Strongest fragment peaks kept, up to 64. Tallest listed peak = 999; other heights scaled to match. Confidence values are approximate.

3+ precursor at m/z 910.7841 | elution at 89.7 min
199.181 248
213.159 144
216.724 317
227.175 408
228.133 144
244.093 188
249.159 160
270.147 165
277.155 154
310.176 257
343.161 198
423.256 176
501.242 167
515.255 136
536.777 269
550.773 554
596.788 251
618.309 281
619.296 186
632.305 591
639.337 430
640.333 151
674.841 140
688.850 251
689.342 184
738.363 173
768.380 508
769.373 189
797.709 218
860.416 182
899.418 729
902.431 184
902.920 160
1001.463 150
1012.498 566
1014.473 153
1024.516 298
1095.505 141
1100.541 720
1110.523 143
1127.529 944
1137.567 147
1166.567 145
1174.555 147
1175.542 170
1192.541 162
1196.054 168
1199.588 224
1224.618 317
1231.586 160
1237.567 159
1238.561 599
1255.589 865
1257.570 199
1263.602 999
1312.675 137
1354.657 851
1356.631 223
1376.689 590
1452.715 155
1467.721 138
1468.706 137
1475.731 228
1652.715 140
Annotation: internal-IV at 213.159 | internal-VQ at 228.133 | internal-QD at 244.093 | internal-YI-CO at 249.159 | b3 at 270.147 | internal-YI at 277.155 | y2 at 310.176 | internal-VQD at 343.161 | y3 at 423.256 | b9^2 at 501.242 | b10^2 at 550.773 | y10-H2O^2 at 619.296 | b11^2 at 632.305 | y5 at 639.337 | b12^2 at 688.850 | y6 at 768.380 | y7 at 899.418 | b9 at 1001.463 | y8 at 1012.498 | b10 at 1100.541 | y9-NH3 at 1110.523 | y9 at 1127.529 | y19^2 at 1174.555 | y10-H2O at 1237.567 | y10-NH3 at 1238.561 | y10 at 1255.589 | b11 at 1263.602 | y11 at 1354.657 | b12 at 1376.689 | y12 at 1467.721 | b13 at 1475.731
Candidate: APTLEAM(ox)RDVYIVQDLMETDLYK
Estimated confidence: confident, 99%
Alternatives: none
PTMs: oxidation on M7; Precursor mass error: +0.5 ppm; Intensity explained: 65%; Backbone bonds with an ion: 14 of 22; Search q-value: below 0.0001; Neutral mass: 2729.330 Da

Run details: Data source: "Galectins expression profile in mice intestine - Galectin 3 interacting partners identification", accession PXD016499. Sample species: Mus musculus. The study asks whether glycolipid- and galectin-driven (GL-Lect) endocytosis operates in mouse intestinal enterocytes. Galectins in jejunum enterocyte lysates were enriched with lactose beads and identified by MS. His-tagged galectin-3 bound to jejunum (versus PBS alone) was pulled down with Ni-NTA to identify its binding partners. Digestion enzyme: trypsin. Precursors were fragmented using HCD.